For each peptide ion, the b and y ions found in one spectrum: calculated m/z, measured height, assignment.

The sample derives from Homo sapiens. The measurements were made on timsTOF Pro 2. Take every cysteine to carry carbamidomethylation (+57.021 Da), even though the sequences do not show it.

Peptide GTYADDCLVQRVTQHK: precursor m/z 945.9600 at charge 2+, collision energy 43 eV
> (623.231,100) <b(6)>
> (896.506,52) <y(7)>
> (412.230,46) <y(3)>
> (513.278,45) <y(4)>
> (995.574,44) <y(8)>

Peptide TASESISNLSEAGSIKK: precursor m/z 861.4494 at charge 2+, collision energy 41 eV
> (732.425,100) <y(7)>
> (389.167,98) <b(4)>
> (819.457,97) <y(8)>
> (532.345,91) <y(5)>
> (1190.554,91) <b(12)>
> (1133.616,86) <y(11)>
> (1549.807,86) <y(15)>
> (1462.775,81) <y(14)>
> (903.442,75) <b(9)>
> (990.474,73) <b(10)>
> (932.541,59) <y(9)>
> (676.315,53) <b(7)>
> (589.283,51) <b(6)>

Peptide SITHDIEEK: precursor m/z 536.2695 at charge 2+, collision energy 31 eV
> (518.282,100) <y(4)>
> (770.368,62) <y(6)>
> (405.198,49) <y(3)>
> (796.384,48) <b(7)>
> (871.416,46) <y(7)>
> (554.257,41) <b(5)>
> (439.230,38) <b(4)>
> (276.155,37) <y(2)>
> (302.171,31) <b(3)>
> (667.341,31) <b(6)>
> (925.426,31) <b(8)>
> (984.500,30) <y(8)>
> (633.309,29) <y(5)>

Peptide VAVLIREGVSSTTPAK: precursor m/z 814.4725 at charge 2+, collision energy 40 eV
> (790.430,100) <y(8)>
> (315.203,86) <y(3)>
> (416.250,69) <y(4)>
> (847.452,66) <y(9)>
> (976.495,57) <y(10)>
> (937.583,56) <b(9)>
> (1024.615,51) <b(10)>
> (1481.832,48) <b(15)>
> (652.450,38) <b(6)>
> (1313.742,25) <b(13)>
> (604.330,10) <y(6)>

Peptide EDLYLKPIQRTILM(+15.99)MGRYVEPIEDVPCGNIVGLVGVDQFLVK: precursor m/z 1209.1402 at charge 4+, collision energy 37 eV
> (905.509,100) <y(8)>
> (1510.285,93) <b(25)²⁺>
> (1079.564,93) <y(20)²⁺>
> (907.995,89) <y(17)²⁺>
> (848.488,83) <y(7)>
> (359.265,73) <y(3)>
> (1184.633,72) <y(22)²⁺>
> (634.392,64) <y(5)>
> (506.334,60) <y(4)>
> (1174.683,58) <y(11)>
> (749.419,41) <y(6)>
> (1273.751,40) <y(12)>
> (1004.578,34) <y(9)>

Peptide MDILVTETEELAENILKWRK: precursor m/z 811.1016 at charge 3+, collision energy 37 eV
> (930.497,100) <y(15)²⁺>
> (1036.573,54) <y(17)²⁺>
> (360.159,54) <b(3)>
> (815.452,49) <y(13)²⁺>
> (572.311,48) <b(5)>
> (473.243,46) <b(4)>
> (879.973,43) <y(14)²⁺>
> (247.075,36) <b(2)>
> (489.293,35) <y(3)>
> (980.031,34) <y(16)²⁺>
> (1150.628,34) <y(19)²⁺>
> (1093.115,28) <y(18)²⁺>
> (617.388,27) <y(4)>
> (730.472,26) <y(5)>
> (957.599,23) <y(7)>
> (1086.642,21) <y(8)>
> (764.928,20) <y(12)²⁺>
> (1399.806,17) <y(11)>
> (903.449,13) <b(8)>
> (1157.679,12) <y(9)>
> (1270.763,3) <y(10)>

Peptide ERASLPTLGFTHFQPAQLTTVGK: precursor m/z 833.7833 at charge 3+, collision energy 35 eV
> (505.298,100) <y(5)>
> (655.846,81) <b(12)²⁺>
> (1148.608,76) <b(21)²⁺>
> (663.862,75) <y(12)²⁺>
> (521.798,73) <y(10)²⁺>
> (618.382,67) <y(6)>
> (914.531,66) <y(9)>
> (793.410,65) <b(14)²⁺>
> (941.484,65) <b(17)²⁺>
> (557.304,58) <b(5)>
> (1173.626,47) <b(11)>
> (755.405,45) <b(7)>
> (1310.685,43) <b(12)>
> (1042.589,37) <y(10)>
> (1048.550,28) <b(19)²⁺>

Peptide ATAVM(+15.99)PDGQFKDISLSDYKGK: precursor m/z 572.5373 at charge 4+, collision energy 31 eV
> (899.455,100) <y(16)²⁺>
> (349.179,46) <y(6)²⁺>
> (697.352,43) <y(6)>
> (897.468,43) <y(8)>
> (449.237,29) <y(8)²⁺>
> (839.411,29) <b(16)²⁺>
> (850.928,26) <y(15)²⁺>
> (244.129,25) <b(3)>
> (610.320,25) <y(5)>
> (563.293,23) <y(10)²⁺>
> (700.875,23) <y(12)²⁺>
> (627.340,22) <y(11)²⁺>
> (793.415,21) <y(14)²⁺>
> (1034.461,20) <b(10)>
> (405.721,18) <y(7)²⁺>
> (972.972,18) <y(17)²⁺>
> (495.293,18) <y(4)>
> (1277.583,17) <b(12)>
> (1010.552,15) <y(9)>
> (343.198,15) <b(4)>
> (204.134,15) <y(2)>
> (332.229,15) <y(3)>
> (490.233,13) <b(5)>
> (1125.579,11) <y(10)>
> (1585.822,11) <y(14)>
> (759.334,10) <b(8)>
> (1253.674,10) <y(11)>
> (702.313,9) <b(7)>
> (1477.699,9) <b(14)>
> (887.393,9) <b(9)>
> (1022.506,8) <y(18)²⁺>
> (810.436,7) <y(7)>
> (1400.742,6) <y(12)>

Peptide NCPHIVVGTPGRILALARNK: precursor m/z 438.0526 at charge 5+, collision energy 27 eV
> (604.883,100) <y(11)²⁺>
> (683.917,68) <y(13)²⁺>
> (556.357,43) <y(10)²⁺>
> (672.415,39) <y(6)>
> (601.378,31) <y(5)>
> (509.193,30) <b(4)>
> (785.499,24) <y(7)>
> (527.846,23) <y(9)²⁺>
> (655.407,23) <y(12)²⁺>
> (417.257,21) <y(3)>
> (488.294,20) <y(4)>
> (839.528,18) <y(16)²⁺>
> (733.452,17) <y(14)²⁺>
> (782.986,13) <y(15)²⁺>
> (721.345,11) <b(6)>
> (898.583,7) <y(8)>